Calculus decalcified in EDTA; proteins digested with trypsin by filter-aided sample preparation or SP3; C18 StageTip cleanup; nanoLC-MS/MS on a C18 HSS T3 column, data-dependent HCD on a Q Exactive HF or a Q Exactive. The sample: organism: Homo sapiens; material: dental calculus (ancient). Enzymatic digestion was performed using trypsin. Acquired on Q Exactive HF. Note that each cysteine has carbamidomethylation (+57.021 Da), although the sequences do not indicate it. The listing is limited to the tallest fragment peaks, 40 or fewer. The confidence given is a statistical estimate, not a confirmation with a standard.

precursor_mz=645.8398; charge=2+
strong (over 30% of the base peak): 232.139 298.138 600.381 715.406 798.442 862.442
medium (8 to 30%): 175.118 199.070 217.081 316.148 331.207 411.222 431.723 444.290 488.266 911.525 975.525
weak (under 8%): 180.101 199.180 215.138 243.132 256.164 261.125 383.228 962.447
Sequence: DTVM[+15.9949]LRDIVGR [0.90]
Mods: oxidation on M4 | Molecular formula: C53H95N17O18S | Calculated monoisotopic mass: 1289.6762 Da | Share of listed intensity explained: 36% | Backbone bonds with an ion: 6 of 10 | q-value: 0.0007 | Precursor neutral mass: 1289.665 Da | Order not shown by the fragments: D1-T2, M4-D7
Fragment annotation: 175.118 [y1] | 199.070 [b2-H2O] | 217.081 [b2] | 232.139 [y2] | 261.125 [int M[+15.9949]L] | 298.138 [b3-H2O] | 316.148 [b3] | 331.207 [y3] | 444.290 [y4] | 488.266 [y8++]